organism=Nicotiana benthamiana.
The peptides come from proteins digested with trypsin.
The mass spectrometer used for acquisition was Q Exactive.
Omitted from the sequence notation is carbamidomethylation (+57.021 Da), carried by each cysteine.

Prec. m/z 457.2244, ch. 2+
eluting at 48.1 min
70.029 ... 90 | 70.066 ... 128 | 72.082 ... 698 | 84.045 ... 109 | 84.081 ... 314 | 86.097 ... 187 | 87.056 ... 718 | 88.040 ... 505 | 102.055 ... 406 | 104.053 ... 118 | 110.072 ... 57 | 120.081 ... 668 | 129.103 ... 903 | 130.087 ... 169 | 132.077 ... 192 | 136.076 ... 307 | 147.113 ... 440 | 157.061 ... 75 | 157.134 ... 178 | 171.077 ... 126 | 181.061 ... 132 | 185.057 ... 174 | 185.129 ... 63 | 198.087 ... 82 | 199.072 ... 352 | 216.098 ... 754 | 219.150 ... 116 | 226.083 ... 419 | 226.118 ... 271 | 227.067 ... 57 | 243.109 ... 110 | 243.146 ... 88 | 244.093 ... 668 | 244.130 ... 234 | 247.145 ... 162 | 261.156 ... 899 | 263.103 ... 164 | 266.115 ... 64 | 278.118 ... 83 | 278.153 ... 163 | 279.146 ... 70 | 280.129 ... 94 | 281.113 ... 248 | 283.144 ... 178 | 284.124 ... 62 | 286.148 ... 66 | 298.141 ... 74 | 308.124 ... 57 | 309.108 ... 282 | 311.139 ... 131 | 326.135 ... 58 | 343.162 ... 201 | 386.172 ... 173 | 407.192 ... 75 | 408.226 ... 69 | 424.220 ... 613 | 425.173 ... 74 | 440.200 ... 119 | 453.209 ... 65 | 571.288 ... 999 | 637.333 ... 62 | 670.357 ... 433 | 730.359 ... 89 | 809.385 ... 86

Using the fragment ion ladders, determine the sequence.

The precursor sits at m/z 457.2244 with charge 2+, so the neutral mass is 912.434 Da.

From a start of water plus a proton (19.018), the y ions read from the C-terminal end:
y1 147.113: +128.095 = K
y2 261.156: +114.043 = N
y3 424.220: +163.064 = Y
y4 571.288: +147.068 = F
y5 670.357: +99.069 = V
From: last y ion; to: whole peptide (MH+); difference: 243.08 = a mass that would fit D + Q, or E + N, or G + W

Start at 1.007 (a proton) and follow the b series from the N-terminus:
b2 244.093: +243.086 = a mass that would fit D + Q, or E + N, or G + W
b3 343.162: +99.069 = V

Partial sequence: [243.086 Da]VFYNK.

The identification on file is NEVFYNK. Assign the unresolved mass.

- NE: calculated 243.086, observed 243.086
Total: 912.434 Da calculated, 912.434 Da from the precursor.

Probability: 99%
Peak labels: 72.082 V immonium, 84.045 E-H2O immonium, 84.081 K-NH3 immonium, 87.056 a1, 102.055 E immonium, 120.081 F immonium, 129.103 y1-H2O, 130.087 y1-NH3, 136.076 Y immonium, 147.113 y1, 216.098 a2, 219.150 internal-VF-CO, 226.083 b2-H2O, 227.067 b2-NH3, 243.146 y2-H2O, 244.093 b2, 244.130 y2-NH3, 247.145 internal-VF, 261.156 y2, 283.144 internal-FY-CO, 286.148 y4 2+, 311.139 internal-FY, 326.135 b3-NH3, 343.162 b3, 407.192 y3-NH3, 424.220 y3, 571.288 y4, 670.357 y5